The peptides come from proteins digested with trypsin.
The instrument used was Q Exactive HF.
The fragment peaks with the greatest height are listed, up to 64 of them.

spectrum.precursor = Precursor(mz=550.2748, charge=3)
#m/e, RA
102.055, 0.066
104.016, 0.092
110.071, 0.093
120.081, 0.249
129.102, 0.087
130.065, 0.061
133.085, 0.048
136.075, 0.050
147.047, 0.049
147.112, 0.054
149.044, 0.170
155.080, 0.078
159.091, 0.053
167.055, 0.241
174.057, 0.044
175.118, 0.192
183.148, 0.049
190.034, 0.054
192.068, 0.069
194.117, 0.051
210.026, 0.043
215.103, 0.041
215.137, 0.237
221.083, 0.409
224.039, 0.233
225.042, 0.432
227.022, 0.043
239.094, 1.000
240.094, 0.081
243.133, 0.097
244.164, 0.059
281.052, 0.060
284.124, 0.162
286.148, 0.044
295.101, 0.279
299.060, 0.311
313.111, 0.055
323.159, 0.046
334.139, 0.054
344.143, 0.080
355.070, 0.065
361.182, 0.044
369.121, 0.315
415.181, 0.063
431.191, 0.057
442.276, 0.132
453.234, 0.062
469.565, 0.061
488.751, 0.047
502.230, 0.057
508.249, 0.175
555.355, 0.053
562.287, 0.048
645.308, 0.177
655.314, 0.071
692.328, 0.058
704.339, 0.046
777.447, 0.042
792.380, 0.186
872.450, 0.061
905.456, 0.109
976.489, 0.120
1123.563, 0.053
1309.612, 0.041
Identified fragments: y1 +R (175.118); y3 +GE (361.182); y4 +F (508.249); y5 +H (645.308); y5++ (323.159); y6 +F (792.380); y7 +L (905.456); y7++ (453.234); y8 +A (976.489); y8++ (488.751); y9 +F (1123.563); y9++ (562.287); y11 +GE (1309.612); y11++ (655.314); y12+++ +P (469.565); b2 +IE (243.133); y2-H2O (286.148); a2 (215.137); internal EPG (284.124); internal GEF (334.139); internal PGEF (431.191); internal PGEFA (502.230); immonium E (102.055); immonium H (110.071); immonium F (120.081)
Assignment: IEPGEFALFHFGER (prob. 0.99)
Modifications: none
Chemical formula: C78H109N19O21
Calculated mass: 1647.8045 Da
Mass error: -1.2 ppm
Explained intensity: 33%
Bonds covered: 10 of 13
Order not shown by the fragments: I1-E2, G4-E5, G12-E13